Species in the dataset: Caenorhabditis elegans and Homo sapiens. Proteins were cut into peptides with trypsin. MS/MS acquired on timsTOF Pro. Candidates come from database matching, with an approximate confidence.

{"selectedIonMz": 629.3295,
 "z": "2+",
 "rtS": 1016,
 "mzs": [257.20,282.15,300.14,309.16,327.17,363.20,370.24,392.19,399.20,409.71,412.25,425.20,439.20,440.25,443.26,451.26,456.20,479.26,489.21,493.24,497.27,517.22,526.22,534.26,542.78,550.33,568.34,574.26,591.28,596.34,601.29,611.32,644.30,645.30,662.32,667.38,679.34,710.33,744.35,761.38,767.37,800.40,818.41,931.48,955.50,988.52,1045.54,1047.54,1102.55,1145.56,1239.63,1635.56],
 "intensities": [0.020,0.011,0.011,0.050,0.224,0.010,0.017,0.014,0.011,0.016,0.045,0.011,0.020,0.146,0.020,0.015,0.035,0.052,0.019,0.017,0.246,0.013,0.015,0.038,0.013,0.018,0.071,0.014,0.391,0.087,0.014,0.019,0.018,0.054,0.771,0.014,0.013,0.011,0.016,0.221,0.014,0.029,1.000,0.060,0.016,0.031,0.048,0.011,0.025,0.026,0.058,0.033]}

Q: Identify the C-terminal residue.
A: Arginine, symbol R.

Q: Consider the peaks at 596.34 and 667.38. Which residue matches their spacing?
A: The gap is 71.04, which matches alanine (A), residue mass 71.04.

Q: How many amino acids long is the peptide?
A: It contains 14 residues.

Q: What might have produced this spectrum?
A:
1. [Acetyl]-LGGGLGVAGGNSTR, 90%

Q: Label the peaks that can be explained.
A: y9+ (818.41) | y7+ (662.32) | y6+ (591.28) | b6+ (497.27) | b4+ (327.17) | y8+ (761.38) | b5+ (440.25) | b7+ (596.34) | a7+ (568.34) | y10+ (931.48) | y7-NH3+ (645.30) | b6-H2O+ (479.26) | b4-H2O+ (309.16) | y12+ (1045.54) | a5+ (412.25) | y5+ (534.26) | y11+ (988.52) | y9-H2O+ (800.40) | y13+ (1102.55) | y7-H2O+ (644.30) | y8-NH3+ (744.35) | y9++ (409.71) | y6-NH3+ (574.26) | b8+ (667.38) | y13-H2O++ (542.78) | y3+ (363.20)

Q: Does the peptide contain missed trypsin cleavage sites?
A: No, none.